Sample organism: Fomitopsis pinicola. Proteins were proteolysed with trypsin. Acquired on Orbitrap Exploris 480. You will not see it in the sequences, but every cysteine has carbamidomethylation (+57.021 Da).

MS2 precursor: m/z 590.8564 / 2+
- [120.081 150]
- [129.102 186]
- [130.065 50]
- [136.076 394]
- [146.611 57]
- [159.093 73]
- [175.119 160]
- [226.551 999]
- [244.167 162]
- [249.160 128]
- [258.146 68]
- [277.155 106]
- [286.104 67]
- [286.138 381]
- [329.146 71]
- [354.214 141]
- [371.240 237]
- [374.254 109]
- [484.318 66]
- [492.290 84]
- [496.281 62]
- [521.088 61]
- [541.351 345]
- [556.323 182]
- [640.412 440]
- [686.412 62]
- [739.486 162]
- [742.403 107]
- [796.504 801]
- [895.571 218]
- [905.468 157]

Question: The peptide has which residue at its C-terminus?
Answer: Residue: arginine (R).

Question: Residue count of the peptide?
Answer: Its length is 12 residues.

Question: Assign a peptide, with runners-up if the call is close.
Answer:
1. GDIVGVVGIPVR [0.99]

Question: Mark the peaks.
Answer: 175.12 -> y1+ | 258.15 -> a3+ | 286.14 -> b3+ | 354.21 -> y3-NH3+ | 371.24 -> y3+ | 484.32 -> y4+ | 541.35 -> y5+ | 640.41 -> y6+ | 739.49 -> y7+ | 796.50 -> y8+ | 895.57 -> y9+